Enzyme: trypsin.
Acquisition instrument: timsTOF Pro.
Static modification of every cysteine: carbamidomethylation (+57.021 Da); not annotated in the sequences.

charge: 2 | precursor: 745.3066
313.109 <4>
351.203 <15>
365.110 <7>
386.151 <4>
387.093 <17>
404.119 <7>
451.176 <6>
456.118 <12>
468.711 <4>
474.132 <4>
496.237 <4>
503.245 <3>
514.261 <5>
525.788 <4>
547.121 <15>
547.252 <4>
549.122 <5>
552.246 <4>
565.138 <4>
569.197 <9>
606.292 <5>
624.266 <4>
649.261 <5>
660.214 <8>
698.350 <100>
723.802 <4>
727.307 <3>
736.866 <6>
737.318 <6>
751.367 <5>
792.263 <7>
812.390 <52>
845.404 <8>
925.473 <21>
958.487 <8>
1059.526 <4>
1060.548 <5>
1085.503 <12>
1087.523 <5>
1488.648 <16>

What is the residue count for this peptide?
It contains 12 residues.

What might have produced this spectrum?
EDCCLNPSYGFK, probability 0.99

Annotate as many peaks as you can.
351.203 y_3, 387.093 b_3-H2O, 514.261 y_4, 547.121 b_4-H2O, 552.246 internal PSYGF, 565.138 b_4, 660.214 b_5-H2O, 698.350 y_6, 792.263 b_6, 812.390 y_7, 925.473 y_8, 1085.503 y_9

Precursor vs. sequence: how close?
Error -1.8 ppm vs. calculated m/z 745.3080.

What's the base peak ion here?
mz=698.350; ion=y_6; description=the last 6 residues (PSYGFK), charge 1+

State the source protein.
LOW QUALITY PROTEIN: A disintegrin and metalloproteinase with thrombospondin motifs adt-1-like (LOC113076415, A0A6P6N9D3, Carassius auratus), residues 46 to 57.